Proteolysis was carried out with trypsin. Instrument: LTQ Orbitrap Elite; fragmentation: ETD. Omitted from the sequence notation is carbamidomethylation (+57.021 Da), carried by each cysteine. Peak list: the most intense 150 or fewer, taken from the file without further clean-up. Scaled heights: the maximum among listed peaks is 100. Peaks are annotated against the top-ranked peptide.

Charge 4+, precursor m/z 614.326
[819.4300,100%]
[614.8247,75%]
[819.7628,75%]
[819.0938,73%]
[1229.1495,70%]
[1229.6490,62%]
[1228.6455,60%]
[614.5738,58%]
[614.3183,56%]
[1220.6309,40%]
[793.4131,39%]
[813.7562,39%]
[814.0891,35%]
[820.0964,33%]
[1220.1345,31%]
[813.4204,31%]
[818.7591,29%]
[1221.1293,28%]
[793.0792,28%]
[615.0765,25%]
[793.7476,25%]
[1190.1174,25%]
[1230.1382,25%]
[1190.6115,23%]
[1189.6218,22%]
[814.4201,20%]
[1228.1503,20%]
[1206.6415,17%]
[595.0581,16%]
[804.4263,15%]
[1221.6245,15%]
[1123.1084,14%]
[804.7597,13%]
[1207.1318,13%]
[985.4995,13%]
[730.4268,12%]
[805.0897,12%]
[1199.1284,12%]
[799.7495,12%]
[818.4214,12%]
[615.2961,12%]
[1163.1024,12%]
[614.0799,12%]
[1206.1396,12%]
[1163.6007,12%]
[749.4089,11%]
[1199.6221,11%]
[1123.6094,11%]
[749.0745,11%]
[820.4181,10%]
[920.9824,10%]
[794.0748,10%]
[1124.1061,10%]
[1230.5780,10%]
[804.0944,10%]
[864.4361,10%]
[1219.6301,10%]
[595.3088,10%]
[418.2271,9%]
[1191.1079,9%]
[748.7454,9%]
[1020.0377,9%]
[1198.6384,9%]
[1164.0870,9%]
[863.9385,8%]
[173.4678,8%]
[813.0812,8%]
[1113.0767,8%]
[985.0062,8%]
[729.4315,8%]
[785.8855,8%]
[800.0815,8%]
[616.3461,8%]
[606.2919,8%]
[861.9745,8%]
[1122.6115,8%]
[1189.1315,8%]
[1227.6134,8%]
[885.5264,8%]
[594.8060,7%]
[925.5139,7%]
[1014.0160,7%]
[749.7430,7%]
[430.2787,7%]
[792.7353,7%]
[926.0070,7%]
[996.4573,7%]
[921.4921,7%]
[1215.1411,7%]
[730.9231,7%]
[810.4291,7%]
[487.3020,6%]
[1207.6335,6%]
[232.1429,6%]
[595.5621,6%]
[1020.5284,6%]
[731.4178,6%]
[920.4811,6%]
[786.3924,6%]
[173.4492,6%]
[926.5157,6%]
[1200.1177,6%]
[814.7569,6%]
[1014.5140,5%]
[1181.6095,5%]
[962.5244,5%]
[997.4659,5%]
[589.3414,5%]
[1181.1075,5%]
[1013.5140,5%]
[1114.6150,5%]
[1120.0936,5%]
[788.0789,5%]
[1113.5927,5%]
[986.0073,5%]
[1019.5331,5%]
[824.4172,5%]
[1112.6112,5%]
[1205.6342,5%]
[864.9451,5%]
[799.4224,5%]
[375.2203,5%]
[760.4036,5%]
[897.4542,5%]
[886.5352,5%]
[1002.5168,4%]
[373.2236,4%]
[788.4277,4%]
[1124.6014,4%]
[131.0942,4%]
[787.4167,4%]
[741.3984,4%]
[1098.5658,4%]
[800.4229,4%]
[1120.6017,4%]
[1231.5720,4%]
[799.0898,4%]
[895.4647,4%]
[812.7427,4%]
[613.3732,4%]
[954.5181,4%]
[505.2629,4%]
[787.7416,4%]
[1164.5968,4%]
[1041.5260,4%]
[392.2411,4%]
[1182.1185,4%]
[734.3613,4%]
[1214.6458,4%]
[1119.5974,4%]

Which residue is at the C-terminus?
Lysine (K).

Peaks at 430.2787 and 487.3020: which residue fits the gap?
The match is glycine (G): gap 57.0233, residue mass 57.0215.

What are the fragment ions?
z1 +K 131.0942
z2 +T 232.1429
z4 +VV 430.2787
z5 +G 487.3020
z6 +E 616.3461
z7 +L 729.4315
z8 +R 885.5264
z13++ 730.4268
z16++ +QFD 925.5139
z18++ +MG 1019.5331
z20++ +SI 1119.5974
c4 418.2271
c6 +MG 606.2919
c7 +Q 734.3613
c9 +FD 996.4573
c14++ 785.8855
c15++ +R 863.9385
c16++ +L 920.4811
c17++ +E 985.0062
c18++ +G 1013.5140
c21++ +VVT 1163.1024
z8+H 886.5352
z13++ 13C 730.9231
c14++ 13C 786.3924
c15++ 13C 864.4361
c15++ 13C2 864.9451
c16++ 13C 920.9824
c16++ 13C2 921.4921
c17++ 13C 985.4995
c17++ 13C2 986.0073
c9 13C 997.4659
c18++ 13C 1014.0160
c18++ 13C2 1014.5140
z18++ 13C 1020.0377
z20++ 13C 1120.0936
z20++ 13C2 1120.6017
c21++ 13C 1163.6007

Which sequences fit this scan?
EASIMGQFDHPNIIRLEGVVTK (confident)

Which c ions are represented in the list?
c4, c6, c7, c9, c14, c15, c16, c17, c18 and c21.

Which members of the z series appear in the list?
z1, z2, z4, z5, z6, z7, z8, z13, z16, z18 and z20.

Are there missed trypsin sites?
1; cleavage was missed after R15.